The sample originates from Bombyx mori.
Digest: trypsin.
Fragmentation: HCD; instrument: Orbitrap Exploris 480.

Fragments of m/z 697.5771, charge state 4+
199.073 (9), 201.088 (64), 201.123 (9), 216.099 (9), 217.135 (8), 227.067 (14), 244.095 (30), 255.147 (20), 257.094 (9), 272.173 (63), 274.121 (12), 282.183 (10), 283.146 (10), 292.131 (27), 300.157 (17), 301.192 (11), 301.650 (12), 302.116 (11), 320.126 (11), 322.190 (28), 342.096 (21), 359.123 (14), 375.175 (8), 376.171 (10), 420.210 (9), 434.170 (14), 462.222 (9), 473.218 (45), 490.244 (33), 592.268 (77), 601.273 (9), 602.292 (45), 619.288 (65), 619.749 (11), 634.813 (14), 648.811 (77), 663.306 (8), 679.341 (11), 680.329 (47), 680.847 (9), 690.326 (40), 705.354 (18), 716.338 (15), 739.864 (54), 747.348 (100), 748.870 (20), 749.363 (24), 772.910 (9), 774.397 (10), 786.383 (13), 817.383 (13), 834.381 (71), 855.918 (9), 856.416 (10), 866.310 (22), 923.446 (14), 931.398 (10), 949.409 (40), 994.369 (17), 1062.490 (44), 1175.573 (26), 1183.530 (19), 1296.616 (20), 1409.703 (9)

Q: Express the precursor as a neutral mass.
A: 2786.279 Da = 4 × (m/z − 1.00728).

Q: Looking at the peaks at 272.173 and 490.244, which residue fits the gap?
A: Difference 218.071, in line with tryptophan (W) with dioxidation (residue mass 218.069).

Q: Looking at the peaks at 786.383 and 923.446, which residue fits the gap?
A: Peak-to-peak difference 137.063; matches histidine (H), residue mass 137.059.

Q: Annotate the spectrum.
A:
- 272.17: y2 +PR
- 490.24: y3 +W(+31.99)
- 619.29: y4 +E
- 690.33: y5 +A
- 747.35: y6 +G
- 834.38: y7 +S
- 949.41: y8 +D
- 201.09: b2 +AE
- 300.16: b3 +V
- 786.38: b7
- 923.45: b8 +H
- 462.22: b8++
- 1183.53: b10 +ME
- 592.27: b10++
- 1296.62: b11 +L
- 648.81: b11++
- 1409.70: b12 +I
- 705.35: b12++
- 748.87: b13++ +S
- 855.92: b15++ +VD
- 255.15: y2-NH3
- 473.22: y3-NH3
- 601.27: y4-H2O
- 931.40: y8-H2O
- 739.86: b13-H2O++
- 201.12: internal IS
- 216.10: internal SGA
- 244.10: internal DQ
- 359.12: internal DQD
- 856.42: b15++ M+1

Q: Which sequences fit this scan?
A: AEVYSHVHMELISVDQDSGAEW(+31.99)PR 0.90

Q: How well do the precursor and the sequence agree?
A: The m/z calculates to 697.5724, so the error is +6.7 ppm.

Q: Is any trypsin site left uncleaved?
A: The peptide contains none.

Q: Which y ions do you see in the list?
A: y2, y3, y4, y5, y6, y7 and y8.

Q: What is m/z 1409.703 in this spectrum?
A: m/z 1409.703: b12, the first 12 residues (AEVYSHVHMELI), charge 1+.